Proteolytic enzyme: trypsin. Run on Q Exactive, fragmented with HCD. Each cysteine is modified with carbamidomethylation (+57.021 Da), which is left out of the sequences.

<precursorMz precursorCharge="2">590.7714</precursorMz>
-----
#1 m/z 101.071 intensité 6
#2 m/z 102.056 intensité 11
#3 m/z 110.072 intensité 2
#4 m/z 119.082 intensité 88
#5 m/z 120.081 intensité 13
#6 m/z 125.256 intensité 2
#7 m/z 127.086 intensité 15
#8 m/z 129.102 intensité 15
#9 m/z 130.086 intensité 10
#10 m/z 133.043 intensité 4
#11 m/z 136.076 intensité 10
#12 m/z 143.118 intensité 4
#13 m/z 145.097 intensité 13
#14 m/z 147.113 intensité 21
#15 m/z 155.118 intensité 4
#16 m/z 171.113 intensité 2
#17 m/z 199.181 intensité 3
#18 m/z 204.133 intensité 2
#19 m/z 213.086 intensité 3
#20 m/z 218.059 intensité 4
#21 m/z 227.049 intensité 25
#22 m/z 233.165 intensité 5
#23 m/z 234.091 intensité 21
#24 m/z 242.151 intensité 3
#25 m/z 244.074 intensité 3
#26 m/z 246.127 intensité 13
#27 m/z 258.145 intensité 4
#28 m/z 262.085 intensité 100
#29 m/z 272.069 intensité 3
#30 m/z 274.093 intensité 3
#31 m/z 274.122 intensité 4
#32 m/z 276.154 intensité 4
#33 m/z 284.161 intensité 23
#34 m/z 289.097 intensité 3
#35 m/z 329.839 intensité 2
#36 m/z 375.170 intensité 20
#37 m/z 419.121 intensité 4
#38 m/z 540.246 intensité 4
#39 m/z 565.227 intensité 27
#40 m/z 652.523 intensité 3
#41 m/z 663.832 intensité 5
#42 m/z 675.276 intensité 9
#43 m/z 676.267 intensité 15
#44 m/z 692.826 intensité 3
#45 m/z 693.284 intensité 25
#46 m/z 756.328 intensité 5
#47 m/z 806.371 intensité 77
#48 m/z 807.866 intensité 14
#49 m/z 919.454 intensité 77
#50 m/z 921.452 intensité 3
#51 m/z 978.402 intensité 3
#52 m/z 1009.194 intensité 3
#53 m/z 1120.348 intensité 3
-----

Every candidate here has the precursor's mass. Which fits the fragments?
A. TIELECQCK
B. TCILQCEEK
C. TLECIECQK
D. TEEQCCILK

B fits best.

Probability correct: 99%
Marked peaks: y1 147.113 | y2 276.154 | y4 565.227 | y5 693.284 | y6 806.371 | y7 919.454 | y8^2 540.246 | b2 262.085 | b3 375.170 | y1-18 129.102 | y1-17 130.086 | y2-18 258.145 | y5-18 675.276 | b2-18 244.074 | a2 234.091 | internal LQ 242.151 | internal CI-28 246.127 | internal CI 274.122 | internal QC 289.097 | internal CEE 419.121 | imm Q 101.071 | imm E 102.056 | imm C(cam) 133.043